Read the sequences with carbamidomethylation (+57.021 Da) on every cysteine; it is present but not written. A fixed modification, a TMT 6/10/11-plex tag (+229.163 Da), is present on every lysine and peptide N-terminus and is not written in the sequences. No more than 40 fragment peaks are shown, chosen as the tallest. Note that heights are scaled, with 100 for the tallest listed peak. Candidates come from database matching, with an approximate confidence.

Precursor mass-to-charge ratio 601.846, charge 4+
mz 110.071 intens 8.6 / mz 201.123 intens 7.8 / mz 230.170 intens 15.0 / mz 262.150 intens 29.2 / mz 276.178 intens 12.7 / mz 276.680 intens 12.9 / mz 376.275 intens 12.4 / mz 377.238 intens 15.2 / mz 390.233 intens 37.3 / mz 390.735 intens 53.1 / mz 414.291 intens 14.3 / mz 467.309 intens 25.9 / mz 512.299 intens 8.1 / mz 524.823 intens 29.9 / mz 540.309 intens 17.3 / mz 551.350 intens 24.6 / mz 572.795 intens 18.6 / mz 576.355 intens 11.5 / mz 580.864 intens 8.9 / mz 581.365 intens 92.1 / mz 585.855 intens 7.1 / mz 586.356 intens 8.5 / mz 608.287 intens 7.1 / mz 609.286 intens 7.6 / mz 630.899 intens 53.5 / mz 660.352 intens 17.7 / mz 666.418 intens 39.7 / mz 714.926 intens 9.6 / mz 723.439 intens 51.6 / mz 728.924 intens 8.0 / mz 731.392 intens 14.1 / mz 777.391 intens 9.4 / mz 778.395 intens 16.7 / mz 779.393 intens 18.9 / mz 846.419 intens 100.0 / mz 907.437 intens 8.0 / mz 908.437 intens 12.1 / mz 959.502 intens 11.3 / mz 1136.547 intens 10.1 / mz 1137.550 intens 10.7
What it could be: {"FPEGADINAVLDKAEK": "very strong, 99%"}
Modifications: only the fixed ones
Formula: C100[13C]12H181N22[15N]3O32
Share of listed intensity explained: 57%
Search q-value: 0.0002
Fragment assignments:
mz 110.071 intens 8.6 <?> / mz 201.123 intens 7.8 <?> / mz 230.170 intens 15.0 <whole tag> / mz 262.150 intens 29.2 <?> / mz 276.178 intens 12.7 <?> / mz 276.680 intens 12.9 <?> / mz 376.275 intens 12.4 <y1> / mz 377.238 intens 15.2 <b1> / mz 390.233 intens 37.3 <?> / mz 390.735 intens 53.1 <?> / mz 414.291 intens 14.3 <?> / mz 467.309 intens 25.9 <y4++> / mz 512.299 intens 8.1 <?> / mz 524.823 intens 29.9 <y5++> / mz 540.309 intens 17.3 <?> / mz 551.350 intens 24.6 <?> / mz 572.795 intens 18.6 <?> / mz 576.355 intens 11.5 <y3> / mz 580.864 intens 8.9 <?> / mz 581.365 intens 92.1 <y6++> / mz 585.855 intens 7.1 <?> / mz 586.356 intens 8.5 <?> / mz 608.287 intens 7.1 <?> / mz 609.286 intens 7.6 <?> / mz 630.899 intens 53.5 <y7++> / mz 660.352 intens 17.7 <b4> / mz 666.418 intens 39.7 <y8++> / mz 714.926 intens 9.6 <y9-NH3++> / mz 723.439 intens 51.6 <y9++> / mz 728.924 intens 8.0 <?> / mz 731.392 intens 14.1 <b5> / mz 777.391 intens 9.4 <?> / mz 778.395 intens 16.7 <?> / mz 779.393 intens 18.9 <?> / mz 846.419 intens 100.0 <b6> / mz 907.437 intens 8.0 <?> / mz 908.437 intens 12.1 <?> / mz 959.502 intens 11.3 <b7> / mz 1136.547 intens 10.1 <?> / mz 1137.550 intens 10.7 <?>

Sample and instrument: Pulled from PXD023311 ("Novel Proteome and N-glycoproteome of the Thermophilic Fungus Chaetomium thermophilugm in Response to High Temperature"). Derived from Thermochaetoides thermophila. Sample conditions: strain: CGMCC 3.17990; material: mycelium; medium: CCM medium; time: 3 days growth; temperature: 30, 50 and 55 °C mixed in one TMT set; fraction: 3. The digestion used trypsin. These are HCD spectra acquired on Q Exactive Plus.